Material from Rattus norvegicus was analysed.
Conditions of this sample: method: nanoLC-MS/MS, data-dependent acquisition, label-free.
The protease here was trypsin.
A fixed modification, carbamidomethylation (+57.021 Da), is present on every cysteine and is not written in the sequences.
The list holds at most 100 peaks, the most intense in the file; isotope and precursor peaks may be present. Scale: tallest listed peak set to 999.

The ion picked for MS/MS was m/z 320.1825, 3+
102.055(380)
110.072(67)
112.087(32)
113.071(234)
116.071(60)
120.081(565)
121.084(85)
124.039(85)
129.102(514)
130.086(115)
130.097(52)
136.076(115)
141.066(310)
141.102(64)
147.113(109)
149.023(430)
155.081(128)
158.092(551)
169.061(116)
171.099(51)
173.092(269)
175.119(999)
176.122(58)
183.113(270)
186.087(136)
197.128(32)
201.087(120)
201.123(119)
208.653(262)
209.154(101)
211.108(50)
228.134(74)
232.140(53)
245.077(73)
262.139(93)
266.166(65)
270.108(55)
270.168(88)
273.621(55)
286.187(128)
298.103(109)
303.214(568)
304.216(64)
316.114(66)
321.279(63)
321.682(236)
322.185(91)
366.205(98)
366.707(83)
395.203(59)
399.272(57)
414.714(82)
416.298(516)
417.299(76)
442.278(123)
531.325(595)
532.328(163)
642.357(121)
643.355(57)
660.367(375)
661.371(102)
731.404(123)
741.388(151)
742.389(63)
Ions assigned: 175.119 y1; 303.214 y2; 416.298 y3; 208.653 y3^2; 531.325 y4; 266.166 y4^2; 660.367 y5; 731.404 y6; 366.205 y6^2; 228.134 b2; 158.092 y1-17; 286.187 y2-17; 399.272 y3-17; 642.357 y5-18; 414.714 y7-17^2; 211.108 b2-17; 173.092 int(AE-28); 186.087 int(NA); 201.087 int(AE); 245.077 int(ED); 298.103 int(AED-18); 316.114 int(AED); 102.055 Imm-E; 112.087 Imm-R-17; 176.122 y1 13C; 209.154 y3^2 13C; 304.216 y2 13C; 366.707 y6^2 13C; 417.299 y3 13C; 532.328 y4 13C; 643.355 y5-18 13C; 661.371 y5 13C
Sequence: LNAEDIKR (0.99)
PTMs: none; Chemical formula: C40H71N13O14; Mass error: +1.4 ppm; Explained intensity: 58%; Bond coverage: 6 of 7; Protein: ATP-citrate synthase (Acly, P16638); Location: 160-167